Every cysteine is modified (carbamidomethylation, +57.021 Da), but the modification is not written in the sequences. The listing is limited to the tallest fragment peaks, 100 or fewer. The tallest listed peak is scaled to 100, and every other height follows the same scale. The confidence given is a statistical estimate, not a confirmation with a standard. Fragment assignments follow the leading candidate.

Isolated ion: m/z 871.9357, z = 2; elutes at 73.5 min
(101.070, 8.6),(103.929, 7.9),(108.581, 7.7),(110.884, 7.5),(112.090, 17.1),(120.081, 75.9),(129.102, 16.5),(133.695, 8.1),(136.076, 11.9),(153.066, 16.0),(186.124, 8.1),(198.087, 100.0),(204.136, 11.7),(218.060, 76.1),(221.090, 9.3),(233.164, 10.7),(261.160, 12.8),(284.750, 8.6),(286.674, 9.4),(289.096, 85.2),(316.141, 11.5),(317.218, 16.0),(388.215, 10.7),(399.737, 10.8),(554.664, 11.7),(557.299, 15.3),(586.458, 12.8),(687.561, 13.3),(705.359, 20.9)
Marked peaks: 101.070 imm. Q, 120.081 imm. F, 129.102 y1-18, 136.076 imm. Y, 186.124 y2-18, 204.136 y2, 218.060 b2, 233.164 internal-LF-28, 261.160 internal-LF, 289.096 b3, 317.218 y3, 705.359 y6
Hits:
- GCALFVNYIMQELGK: strong
Modified residues: only the fixed ones
Precursor error: +2.1 ppm
Intensity explained: 56%

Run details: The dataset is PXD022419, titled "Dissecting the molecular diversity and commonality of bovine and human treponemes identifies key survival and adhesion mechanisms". Protein digestion was performed with trypsin. Acquisition was done on Q Exactive.